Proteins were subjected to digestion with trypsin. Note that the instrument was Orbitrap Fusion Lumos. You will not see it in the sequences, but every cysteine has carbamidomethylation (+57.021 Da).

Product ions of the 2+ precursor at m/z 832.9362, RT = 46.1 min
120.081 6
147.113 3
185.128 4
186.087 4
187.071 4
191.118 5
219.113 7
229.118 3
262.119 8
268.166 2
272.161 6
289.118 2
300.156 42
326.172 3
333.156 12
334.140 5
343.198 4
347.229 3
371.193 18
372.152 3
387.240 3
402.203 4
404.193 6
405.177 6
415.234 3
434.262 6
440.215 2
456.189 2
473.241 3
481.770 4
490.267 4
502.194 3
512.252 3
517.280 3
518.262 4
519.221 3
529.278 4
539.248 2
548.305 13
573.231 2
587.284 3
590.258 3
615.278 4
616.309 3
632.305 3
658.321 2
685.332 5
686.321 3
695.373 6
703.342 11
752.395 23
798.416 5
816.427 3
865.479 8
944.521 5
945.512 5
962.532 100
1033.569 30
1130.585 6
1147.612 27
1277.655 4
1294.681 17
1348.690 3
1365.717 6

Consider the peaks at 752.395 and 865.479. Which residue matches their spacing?
The gap equals 113.084 and corresponds to leucine or isoleucine (L/I), which has a residue mass of 113.084.

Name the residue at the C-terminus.
Lysine, K.

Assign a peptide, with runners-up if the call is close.
1) ADIAFNAPLGFNSSIK - 99%

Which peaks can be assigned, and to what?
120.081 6 immonium F
147.113 3 y1
185.128 4 int IA
186.087 4 int NA
187.071 4 b2
191.118 5 int AF-CO
219.113 7 int AF
229.118 3 int DI
262.119 8 int FN
268.166 2 int PLG
272.161 6 a3
289.118 2 none
300.156 42 b3
326.172 3 none
333.156 12 int AFN
334.140 5 none
343.198 4 a4
347.229 3 y3
371.193 18 b4
372.152 3 none
387.240 3 none
402.203 4 none
404.193 6 int AFNA
405.177 6 none
415.234 3 int PLGF
434.262 6 y4
440.215 2 none
456.189 2 none
473.241 3 none
481.770 4 y9^2
490.267 4 a5
502.194 3 none
512.252 3 none
517.280 3 none
518.262 4 b5
519.221 3 none
529.278 4 int PLGFN
539.248 2 none
548.305 13 y5
573.231 2 none
587.284 3 none
590.258 3 none
615.278 4 b6-NH3
616.309 3 int PLGFNS
632.305 3 b6
658.321 2 none
685.332 5 b7-H2O
686.321 3 b7-NH3
695.373 6 y6
703.342 11 b7
752.395 23 y7
798.416 5 none
816.427 3 none
865.479 8 y8
944.521 5 y9-H2O
945.512 5 y9-NH3
962.532 100 y9
1033.569 30 y10
1130.585 6 y11-NH3
1147.612 27 y11
1277.655 4 y12-NH3
1294.681 17 y12
1348.690 3 y13-NH3
1365.717 6 y13